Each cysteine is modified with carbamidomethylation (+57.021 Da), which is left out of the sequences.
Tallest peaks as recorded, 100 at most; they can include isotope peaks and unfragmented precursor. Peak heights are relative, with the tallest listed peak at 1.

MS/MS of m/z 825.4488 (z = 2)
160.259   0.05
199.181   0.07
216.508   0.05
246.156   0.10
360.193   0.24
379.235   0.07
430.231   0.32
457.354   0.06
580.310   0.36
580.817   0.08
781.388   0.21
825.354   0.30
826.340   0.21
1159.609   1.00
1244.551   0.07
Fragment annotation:
246.156 y2 +AR
781.388 y7
1159.609 y11
580.310 y11^2
360.193 b3-H2O
379.235 internal PPLA
580.817 y11^2 13C
First choice: YTLLPPLAPPEPDAR (confidence 60%)

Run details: The study's record names Spodoptera frugiperda and Trichoplusia ni. Sample details: strain: High Five; material: cells; extract: tryptic peptides, high pH reversed-phase prefractionated; method: MaxQuant Andromeda peak list, HCD FTMS. Digestion protease: trypsin. Charge deconvolution was applied to those fragments whose charge was readable.